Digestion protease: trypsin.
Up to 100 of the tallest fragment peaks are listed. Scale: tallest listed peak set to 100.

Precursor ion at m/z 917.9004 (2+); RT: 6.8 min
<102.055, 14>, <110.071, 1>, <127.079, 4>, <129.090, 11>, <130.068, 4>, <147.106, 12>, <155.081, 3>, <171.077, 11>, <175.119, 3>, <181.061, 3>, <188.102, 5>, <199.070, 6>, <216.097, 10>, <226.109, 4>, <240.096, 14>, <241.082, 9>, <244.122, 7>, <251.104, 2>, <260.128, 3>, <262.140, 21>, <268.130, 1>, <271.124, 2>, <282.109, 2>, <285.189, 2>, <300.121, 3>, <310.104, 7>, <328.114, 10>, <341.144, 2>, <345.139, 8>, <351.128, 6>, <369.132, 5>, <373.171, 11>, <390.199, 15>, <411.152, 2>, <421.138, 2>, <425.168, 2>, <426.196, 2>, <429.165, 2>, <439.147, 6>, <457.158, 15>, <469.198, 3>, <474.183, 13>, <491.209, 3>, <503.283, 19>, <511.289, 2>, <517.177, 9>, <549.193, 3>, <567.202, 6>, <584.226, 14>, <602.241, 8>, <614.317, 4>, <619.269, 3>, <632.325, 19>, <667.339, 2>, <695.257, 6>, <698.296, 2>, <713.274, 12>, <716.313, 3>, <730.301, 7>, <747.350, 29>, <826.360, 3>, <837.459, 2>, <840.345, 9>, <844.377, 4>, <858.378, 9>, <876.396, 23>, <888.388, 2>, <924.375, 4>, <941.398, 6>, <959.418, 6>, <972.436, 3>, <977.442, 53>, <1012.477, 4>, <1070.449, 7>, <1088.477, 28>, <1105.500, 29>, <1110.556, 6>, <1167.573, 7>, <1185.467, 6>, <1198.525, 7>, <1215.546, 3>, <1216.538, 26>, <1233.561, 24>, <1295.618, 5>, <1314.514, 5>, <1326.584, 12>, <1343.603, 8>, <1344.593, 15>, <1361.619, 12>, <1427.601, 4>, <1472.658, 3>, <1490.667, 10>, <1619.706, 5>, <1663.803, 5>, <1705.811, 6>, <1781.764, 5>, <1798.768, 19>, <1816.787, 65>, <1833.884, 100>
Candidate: QSEEQQQTEDELQDK
Reliability: secure, 99%
Alternative assignments: none
Modifications: none | Formula: C72H115N21O35 | Monoisotopic mass: 1833.7864 Da | Mass error: -0.1 ppm | Matched intensity: 54% | Bonds covered: 12 of 14 | Neutral mass: 1833.786 Da
Labelled peaks: 102.06: E immonium, 188.10: a2+, 199.07: b2-NH3+, 216.10: b2+, 262.14: y2+, 328.11: b3-NH3+, 345.14: b3+, 373.17: y3-NH3+, 390.20: y3+, 457.16: b4-NH3+, 474.18: b4+, 503.28: y4+, 584.23: b5-H2O+, 602.24: b5+, 614.32: y5-H2O+, 632.33: y5+, 713.27: b6-NH3+, 730.30: b6+, 747.35: y6+, 840.35: b7-H2O+, 858.38: y7-H2O+, 876.40: y7+, 941.40: b8-H2O+, 977.44: y8+, 1070.45: b9-H2O+, 1088.48: y9-NH3+, 1105.50: y9+, 1185.47: b10-H2O+, 1215.55: y10-H2O+, 1216.54: y10-NH3+, 1233.56: y10+, 1314.51: b11-H2O+, 1343.60: y11-H2O+, 1344.59: y11-NH3+, 1361.62: y11+, 1427.60: b12-H2O+, 1472.66: y12-H2O+, 1490.67: y12+, 1619.71: y13+